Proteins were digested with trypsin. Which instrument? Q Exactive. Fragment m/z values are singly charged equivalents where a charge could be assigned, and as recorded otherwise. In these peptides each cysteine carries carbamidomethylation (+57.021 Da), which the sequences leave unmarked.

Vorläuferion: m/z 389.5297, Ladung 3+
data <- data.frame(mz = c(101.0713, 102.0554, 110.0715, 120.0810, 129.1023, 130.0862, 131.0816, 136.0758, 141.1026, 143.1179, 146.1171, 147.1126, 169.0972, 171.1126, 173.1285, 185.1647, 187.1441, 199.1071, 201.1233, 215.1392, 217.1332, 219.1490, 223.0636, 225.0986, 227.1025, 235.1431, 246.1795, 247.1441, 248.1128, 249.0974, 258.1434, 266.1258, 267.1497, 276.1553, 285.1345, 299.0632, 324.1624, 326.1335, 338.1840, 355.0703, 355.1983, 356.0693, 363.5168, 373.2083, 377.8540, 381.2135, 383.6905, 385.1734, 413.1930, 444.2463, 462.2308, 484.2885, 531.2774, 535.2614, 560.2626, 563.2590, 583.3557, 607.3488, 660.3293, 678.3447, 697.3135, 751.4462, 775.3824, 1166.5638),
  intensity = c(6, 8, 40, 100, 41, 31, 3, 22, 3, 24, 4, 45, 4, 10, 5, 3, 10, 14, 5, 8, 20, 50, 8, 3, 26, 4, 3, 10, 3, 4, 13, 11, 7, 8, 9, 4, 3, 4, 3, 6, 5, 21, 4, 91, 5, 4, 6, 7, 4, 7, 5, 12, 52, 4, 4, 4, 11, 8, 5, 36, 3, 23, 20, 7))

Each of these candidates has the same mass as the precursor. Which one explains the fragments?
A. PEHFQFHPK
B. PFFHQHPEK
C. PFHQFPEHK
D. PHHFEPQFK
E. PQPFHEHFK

B - PFFHQHPEK. Tally of matched b and y ions: 3 for A, 5 for B, 2 for C, 2 for D and 2 for E.

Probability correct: 0.99
Peaks accounted for:
- 101.0713: imm Q
- 102.0554: imm E
- 110.0715: imm H
- 120.0810: imm F
- 129.1023: y1-H2O
- 130.0862: y1-NH3
- 147.1126: y1
- 199.1071: int. PE-CO
- 217.1332: a2
- 227.1025: int. PE
- 258.1434: y2-H2O
- 266.1258: int. HQ
- 276.1553: y2
- 285.1345: int. FH
- 355.1983: y3-H2O
- 373.2083: y3
- 413.1930: int. FHQ
- 535.2614: y8(2+)
- 560.2626: int. FFHQ
- 775.3824: y6